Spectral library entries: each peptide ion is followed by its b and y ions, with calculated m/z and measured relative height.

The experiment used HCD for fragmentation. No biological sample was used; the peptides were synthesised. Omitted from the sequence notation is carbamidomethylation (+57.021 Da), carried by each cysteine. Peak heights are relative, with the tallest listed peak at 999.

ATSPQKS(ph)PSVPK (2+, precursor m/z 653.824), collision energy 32
147.113; 90 y1
173.092; 30 b2
244.166; 999 y2
343.234; 40 y3
485.235; 20 b5
524.265; 240 y9++
527.319; 170 y5
567.781; 80 y10++
613.330; 50 b6
694.317; 20 y6
780.329; 10 b7
822.412; 30 y7
964.414; 10 b9
1047.523; 50 y9
1063.482; 60 b10

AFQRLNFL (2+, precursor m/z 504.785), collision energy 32
132.102; 240 y1
219.113; 150 b2
279.170; 330 y2
503.272; 220 b4
616.357; 150 b5
662.398; 170 y5
730.399; 979 b6
790.457; 999 y6
877.468; 300 b7

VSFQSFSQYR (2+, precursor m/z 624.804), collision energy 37
175.119; 210 y1
187.108; 120 b2
338.182; 120 y2
466.241; 80 y3
553.273; 320 y4
700.341; 330 y5
787.373; 999 y6
915.432; 350 y7
1062.500; 160 y8
1149.532; 170 y9